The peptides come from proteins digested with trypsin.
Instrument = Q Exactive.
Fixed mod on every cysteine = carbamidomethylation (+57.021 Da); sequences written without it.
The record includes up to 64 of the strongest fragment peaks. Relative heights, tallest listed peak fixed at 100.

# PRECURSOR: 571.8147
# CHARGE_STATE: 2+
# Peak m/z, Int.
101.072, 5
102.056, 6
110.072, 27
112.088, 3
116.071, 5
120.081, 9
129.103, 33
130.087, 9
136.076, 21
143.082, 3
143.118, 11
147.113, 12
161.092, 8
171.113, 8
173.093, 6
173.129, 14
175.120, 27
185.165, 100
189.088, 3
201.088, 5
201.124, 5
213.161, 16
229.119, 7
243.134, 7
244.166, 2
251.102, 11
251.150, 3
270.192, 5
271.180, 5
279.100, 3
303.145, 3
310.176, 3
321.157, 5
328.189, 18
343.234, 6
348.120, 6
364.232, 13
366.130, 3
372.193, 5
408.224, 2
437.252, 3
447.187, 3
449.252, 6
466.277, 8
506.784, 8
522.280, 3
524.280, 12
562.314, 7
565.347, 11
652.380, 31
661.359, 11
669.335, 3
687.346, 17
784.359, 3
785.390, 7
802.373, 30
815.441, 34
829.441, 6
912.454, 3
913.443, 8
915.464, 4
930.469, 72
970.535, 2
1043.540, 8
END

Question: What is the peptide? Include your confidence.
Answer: VIDYSVYRK 99%

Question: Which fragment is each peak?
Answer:
a2 185.165
y7 930.469
y6 815.441
y1-H2O 129.103
y5 652.380
Y immonium 136.076
b3 328.189
b2 213.161
y1 147.113
y4 565.347
int(YS) 251.102
y1-NH3 130.087
y3 466.277
y7-NH3 913.443
int(ID) 229.119
int(DYS-H2O) 348.120
y3-NH3 449.252
int(ID-CO) 201.124
y7-H2O 912.454
int(DYS) 366.130
int(DY) 279.100
R-NH3 immonium 112.088
b3-H2O 310.176
y8++ 522.280
y6++ 408.224

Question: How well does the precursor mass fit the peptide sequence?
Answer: Theory gives m/z 571.8139; the error is then +1.5 ppm.